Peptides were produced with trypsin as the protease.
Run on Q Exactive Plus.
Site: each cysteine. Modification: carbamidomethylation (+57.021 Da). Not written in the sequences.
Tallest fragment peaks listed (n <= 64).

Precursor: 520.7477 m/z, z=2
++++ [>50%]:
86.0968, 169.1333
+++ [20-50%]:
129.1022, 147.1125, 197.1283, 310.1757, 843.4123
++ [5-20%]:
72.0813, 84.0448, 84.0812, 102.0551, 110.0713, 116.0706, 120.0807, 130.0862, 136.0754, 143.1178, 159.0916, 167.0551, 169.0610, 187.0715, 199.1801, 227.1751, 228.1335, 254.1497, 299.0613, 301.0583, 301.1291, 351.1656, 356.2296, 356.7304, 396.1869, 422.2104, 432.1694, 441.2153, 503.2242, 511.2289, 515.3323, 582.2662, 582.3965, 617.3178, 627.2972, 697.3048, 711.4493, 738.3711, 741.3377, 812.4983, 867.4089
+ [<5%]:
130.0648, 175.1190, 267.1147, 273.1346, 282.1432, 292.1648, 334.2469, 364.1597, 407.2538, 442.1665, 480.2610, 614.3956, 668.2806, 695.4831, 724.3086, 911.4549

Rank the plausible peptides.
1. EGINWMYK: 99%

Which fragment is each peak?
84.0448 imm. E-H2O, 84.0812 imm. K-NH3, 86.0968 imm. L/I, 102.0551 a1, 129.1022 y1-H2O, 130.0862 y1-NH3, 136.0754 imm. Y, 147.1125 y1, 159.0916 imm. W, 169.0610 b2-H2O, 187.0715 b2, 282.1432 b3-H2O, 292.1648 y2-H2O, 310.1757 y2, 396.1869 b4-H2O, 432.1694 internal-NWM, 441.2153 y3, 582.2662 b5-H2O, 627.2972 y4, 724.3086 y5-NH3, 741.3377 y5
Probably co-isolated: LITPVVLQR/2 at m/z 519.84, with 175.1190 y1, 227.1751 b2, 515.3323 y4, 614.3956 y5, 711.4493 y6, 812.4983 y7